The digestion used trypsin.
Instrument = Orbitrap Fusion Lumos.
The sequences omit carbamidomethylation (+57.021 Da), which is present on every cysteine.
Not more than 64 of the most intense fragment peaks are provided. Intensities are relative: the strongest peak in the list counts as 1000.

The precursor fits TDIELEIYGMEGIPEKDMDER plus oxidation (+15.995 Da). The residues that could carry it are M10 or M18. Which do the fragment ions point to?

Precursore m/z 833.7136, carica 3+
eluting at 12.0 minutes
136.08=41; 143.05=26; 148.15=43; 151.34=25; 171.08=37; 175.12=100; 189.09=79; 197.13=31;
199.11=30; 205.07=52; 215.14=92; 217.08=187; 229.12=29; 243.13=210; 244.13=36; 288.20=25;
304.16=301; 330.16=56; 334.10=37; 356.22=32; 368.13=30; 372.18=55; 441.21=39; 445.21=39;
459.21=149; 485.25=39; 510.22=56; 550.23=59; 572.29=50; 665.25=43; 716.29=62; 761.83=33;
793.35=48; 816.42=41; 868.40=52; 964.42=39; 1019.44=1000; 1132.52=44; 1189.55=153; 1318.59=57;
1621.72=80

M10 carries the modification: TDIELEIYGM(+15.99)EGIPEKDMDER. Placement on M10 fits y4 at 550.23, y8 at 1019.44 and y10 at 1189.55; placement on M18 does not.

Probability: 0.99
Interpreted peaks: y8 (1019.44) | y2 (304.16) | internal IE (243.13) | b2 (217.08) | y10 (1189.55) | b4 (459.21) | y1 (175.12) | internal IE-CO (215.14) | a2 (189.09) | internal PEKDMD (716.29) | y4 (550.23) | y11 (1318.59) | b3 (330.16) | y8++ (510.22) | internal ELE (372.18) | internal GM(+15.99) (205.07) | b5 (572.29) | y6 (793.35) | y9 (1132.52) | y5 (665.25) | Imm-Y (136.08) | y16++ (964.42) | internal GM(+15.99)E (334.10) | y13++ (761.83) | internal DI (229.12)